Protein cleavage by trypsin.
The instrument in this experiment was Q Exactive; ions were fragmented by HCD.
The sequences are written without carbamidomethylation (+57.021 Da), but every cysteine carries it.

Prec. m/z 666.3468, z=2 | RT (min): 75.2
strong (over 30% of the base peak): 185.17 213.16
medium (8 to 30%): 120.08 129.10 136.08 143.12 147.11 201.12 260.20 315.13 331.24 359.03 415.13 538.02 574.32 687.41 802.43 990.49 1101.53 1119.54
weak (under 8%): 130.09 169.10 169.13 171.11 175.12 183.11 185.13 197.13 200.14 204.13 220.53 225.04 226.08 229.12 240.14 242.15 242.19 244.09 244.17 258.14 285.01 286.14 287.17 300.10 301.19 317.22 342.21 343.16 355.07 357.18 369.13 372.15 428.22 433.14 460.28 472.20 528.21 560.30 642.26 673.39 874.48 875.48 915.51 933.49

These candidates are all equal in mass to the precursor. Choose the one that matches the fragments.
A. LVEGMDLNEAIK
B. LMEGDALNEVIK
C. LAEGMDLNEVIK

Pick A, LVEGMDLNEAIK. Matched b and y ions by option: 11 for A, 2 for B and 3 for C.

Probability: 99%
Assignments: y1-H2O 129.10; y1-NH3 130.09; y1 147.11; int. AI 185.13; a2 185.17; int. VE-CO 201.12; b2 213.16; int. NE-H2O 226.08; int. VE 229.12; y2-H2O 242.19; int. NE 244.09; y2 260.20; int. VEG 286.14; int. NEA 315.13; y3 331.24; int. DLN 343.16; int. LNE 357.18; int. LNEA 428.22; int. EGMD 433.14; y4 460.28; int. DLNE 472.20; y5 574.32; y6 687.41; y7 802.43; y8 933.49; y9 990.49; y10-H2O 1101.53; y10 1119.54